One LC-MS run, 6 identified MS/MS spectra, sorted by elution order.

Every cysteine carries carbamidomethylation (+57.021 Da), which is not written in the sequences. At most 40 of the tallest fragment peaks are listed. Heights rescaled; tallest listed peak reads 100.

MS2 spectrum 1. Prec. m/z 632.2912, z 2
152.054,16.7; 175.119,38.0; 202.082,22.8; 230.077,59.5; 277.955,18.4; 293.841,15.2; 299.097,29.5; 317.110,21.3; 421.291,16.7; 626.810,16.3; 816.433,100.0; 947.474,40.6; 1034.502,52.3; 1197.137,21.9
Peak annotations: 175.119 y1, 816.433 y7, 947.474 y8, 1034.502 y9, 230.077 b2, 317.110 b3, 299.097 b3-H2O, 202.082 a2
Candidate peptides:
1) NDSMSNNNLVR [90%]
Error: +0.4 ppm
Observed mass: 1262.568 Da

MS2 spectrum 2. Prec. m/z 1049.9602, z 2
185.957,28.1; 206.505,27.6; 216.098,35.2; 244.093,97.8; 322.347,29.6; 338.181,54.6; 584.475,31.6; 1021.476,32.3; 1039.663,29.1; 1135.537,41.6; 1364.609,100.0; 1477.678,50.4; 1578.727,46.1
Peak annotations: 338.181 y2, 1021.476 y8, 1135.537 y9, 1364.609 y11, 1477.678 y12, 1578.727 y13, 244.093 b2, 216.098 a2
Candidate peptides:
1) NEYNTINDNNNNNNIYR [90%]
Error: -2.0 ppm
Observed mass: 2097.906 Da

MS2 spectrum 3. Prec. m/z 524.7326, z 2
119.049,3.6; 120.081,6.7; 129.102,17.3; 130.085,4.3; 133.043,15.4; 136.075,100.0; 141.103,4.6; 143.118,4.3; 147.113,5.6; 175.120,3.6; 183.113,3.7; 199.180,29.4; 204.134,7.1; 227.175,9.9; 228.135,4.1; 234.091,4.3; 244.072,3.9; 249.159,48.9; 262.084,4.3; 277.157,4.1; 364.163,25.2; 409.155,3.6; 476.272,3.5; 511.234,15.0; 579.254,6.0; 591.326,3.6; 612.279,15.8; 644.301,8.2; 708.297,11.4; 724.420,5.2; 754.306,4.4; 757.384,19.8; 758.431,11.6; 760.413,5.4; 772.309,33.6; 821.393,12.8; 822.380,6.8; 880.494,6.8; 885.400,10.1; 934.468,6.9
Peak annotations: 147.113 y1, 204.134 y2, 364.163 y3, 511.234 y4, 612.279 y5, 772.309 y6, 885.400 y7, 277.157 b2, 129.102 y1-H2O, 130.085 y1-NH3, 754.306 y6-H2O, 249.159 a2, 234.091 internal CT-CO, 262.084 internal CT, 409.155 internal CTF, 120.081 imm. F, 133.043 imm. C(cam), 136.075 imm. Y
Candidate peptides:
1) YLCTFCGK [99%]
Error: -1.1 ppm
Observed mass: 1047.451 Da

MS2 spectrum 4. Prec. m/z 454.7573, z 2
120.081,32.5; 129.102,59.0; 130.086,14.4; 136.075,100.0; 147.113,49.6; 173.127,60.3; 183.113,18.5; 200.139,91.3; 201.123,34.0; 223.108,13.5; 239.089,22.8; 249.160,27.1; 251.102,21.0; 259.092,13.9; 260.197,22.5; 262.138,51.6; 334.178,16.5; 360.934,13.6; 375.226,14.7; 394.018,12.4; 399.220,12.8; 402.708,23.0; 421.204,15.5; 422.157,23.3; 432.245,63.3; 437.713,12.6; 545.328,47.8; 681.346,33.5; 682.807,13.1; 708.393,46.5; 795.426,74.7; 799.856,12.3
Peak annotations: 147.113 y1, 262.138 y2, 375.226 y3, 432.245 y4, 545.328 y5, 708.393 y6, 795.426 y7, 201.123 b2, 129.102 y1-H2O, 130.086 y1-NH3, 183.113 b2-H2O, 173.127 a2, 223.108 internal SY-CO, 251.102 internal SY, 334.178 internal YIG, 136.075 imm. Y
Candidate peptides:
1) ISYIGLDK [99%]
Error: -1.6 ppm
Observed mass: 907.500 Da

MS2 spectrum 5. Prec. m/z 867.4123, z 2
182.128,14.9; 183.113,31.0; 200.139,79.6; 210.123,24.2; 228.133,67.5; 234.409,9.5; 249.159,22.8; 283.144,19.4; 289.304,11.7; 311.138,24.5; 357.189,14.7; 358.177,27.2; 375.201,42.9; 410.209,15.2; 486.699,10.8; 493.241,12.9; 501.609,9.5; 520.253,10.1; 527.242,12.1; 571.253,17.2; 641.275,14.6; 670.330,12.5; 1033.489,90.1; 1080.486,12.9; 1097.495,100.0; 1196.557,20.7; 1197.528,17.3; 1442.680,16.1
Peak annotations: 571.253 y4, 1097.495 y9, 1196.557 y10, 228.133 b2, 375.201 b3, 1033.489 y9-CH4SO, 210.123 b2-H2O, 357.189 b3-H2O, 358.177 b3-NH3, 520.253 b4-H2O, 200.139 a2, 283.144 internal FY-CO, 311.138 internal FY, 410.209 internal VFY, 527.242 internal PTNDV
Candidate peptides:
1) QVFYVPTNDVNM(ox)YK [90%]
Error: -1.7 ppm
Observed mass: 1732.810 Da

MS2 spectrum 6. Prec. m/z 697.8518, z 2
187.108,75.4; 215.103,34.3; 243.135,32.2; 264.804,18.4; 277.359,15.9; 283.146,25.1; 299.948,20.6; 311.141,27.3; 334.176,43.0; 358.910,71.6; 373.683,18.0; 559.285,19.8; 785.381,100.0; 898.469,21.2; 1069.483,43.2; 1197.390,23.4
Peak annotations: 559.285 y5, 785.381 y7, 898.469 y8, 187.108 b2, 334.176 b3, 283.146 internal FY-CO, 311.141 internal FY
Candidate peptides:
1) SVFYIPEEAPSR [90%]
Error: +0.9 ppm
Observed mass: 1393.689 Da

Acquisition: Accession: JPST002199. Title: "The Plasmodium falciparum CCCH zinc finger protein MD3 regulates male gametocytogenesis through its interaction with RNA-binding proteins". Conditions of this sample: organism: Plasmodium falciparum. The protease here was trypsin. The spectra were recorded with HCD fragmentation.